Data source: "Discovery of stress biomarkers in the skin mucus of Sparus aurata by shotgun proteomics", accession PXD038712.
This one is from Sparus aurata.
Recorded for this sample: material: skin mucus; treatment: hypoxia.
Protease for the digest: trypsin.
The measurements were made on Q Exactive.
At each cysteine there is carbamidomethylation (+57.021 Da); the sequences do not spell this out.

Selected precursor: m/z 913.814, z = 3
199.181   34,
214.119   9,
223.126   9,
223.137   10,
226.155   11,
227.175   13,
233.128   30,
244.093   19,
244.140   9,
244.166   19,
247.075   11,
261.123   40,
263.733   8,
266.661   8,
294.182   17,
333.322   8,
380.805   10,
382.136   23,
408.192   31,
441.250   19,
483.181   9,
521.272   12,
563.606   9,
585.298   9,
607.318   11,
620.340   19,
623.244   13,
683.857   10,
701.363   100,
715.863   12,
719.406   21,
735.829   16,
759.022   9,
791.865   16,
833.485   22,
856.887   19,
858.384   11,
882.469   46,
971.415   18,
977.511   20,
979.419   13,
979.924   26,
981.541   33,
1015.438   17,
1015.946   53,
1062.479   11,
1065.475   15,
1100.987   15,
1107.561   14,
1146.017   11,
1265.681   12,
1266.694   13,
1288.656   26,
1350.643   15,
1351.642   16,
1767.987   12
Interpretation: LLEGVLHAPENDWGNLVYVVNYPK
Posterior probability: 90%
Not ruled out: none
Molecular formula: C128H191N31O36; Theoretical neutral mass: 2738.4068 Da; Cleavages seen: 10 of 23; Protein's organism: Sparus aurata; Measured neutral mass: 2738.420 Da; Order not shown by the fragments: E3-A8, P9-D12, G14-L16, N21-Y22, P23-K24
Fragment annotation:
a2 199.181
y2-H2O 226.155
b2 227.175
y2 244.166
y4 521.272
y5 620.340
y6 719.406
b8 833.485
y7 882.469
y8 981.541
y11 1265.681
y11 M+1 1266.694
b12 1288.656